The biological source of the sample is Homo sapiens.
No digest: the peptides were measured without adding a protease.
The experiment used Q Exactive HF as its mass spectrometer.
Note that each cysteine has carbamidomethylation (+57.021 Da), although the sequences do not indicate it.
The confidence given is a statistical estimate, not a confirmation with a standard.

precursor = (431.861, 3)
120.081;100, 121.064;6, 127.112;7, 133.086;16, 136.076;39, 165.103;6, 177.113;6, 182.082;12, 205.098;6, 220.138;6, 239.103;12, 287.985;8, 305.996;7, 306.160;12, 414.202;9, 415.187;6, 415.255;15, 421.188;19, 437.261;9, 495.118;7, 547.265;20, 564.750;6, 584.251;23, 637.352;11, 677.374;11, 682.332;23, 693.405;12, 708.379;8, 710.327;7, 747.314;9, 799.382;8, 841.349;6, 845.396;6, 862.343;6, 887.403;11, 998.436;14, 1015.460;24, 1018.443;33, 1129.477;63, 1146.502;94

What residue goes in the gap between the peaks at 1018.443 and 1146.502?
The difference is 128.059, which corresponds to glutamine (Q), residue mass 128.059.

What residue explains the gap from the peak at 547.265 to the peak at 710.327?
Gap of 163.062 observed, consistent with residue mass 163.063 for tyrosine (Y).

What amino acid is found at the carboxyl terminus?
Methionine (M)

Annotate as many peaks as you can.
{"y2 +RM": 306.160, "y3 +D": 421.188, "y4 +Y": 584.251, "y5 +Y": 747.314, "y6 +D": 862.343, "y7 +R": 1018.443, "y8 +Q": 1146.502, "b4": 547.265, "b5 +Y": 710.327, "y8-17": 1129.477, "y8-18(2+)": 564.750, "a5": 682.332, "imm F": 120.081, "imm Y": 136.076}

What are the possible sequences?
FQRDYYDRM (very strong, 99%)

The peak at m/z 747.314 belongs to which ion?
Peak m/z 747.314 -> y5: the last 5 residues (YYDRM), charge 1+.

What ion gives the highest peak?
The signal at m/z 120.081 is annotated imm F: the immonium ion of phenylalanine.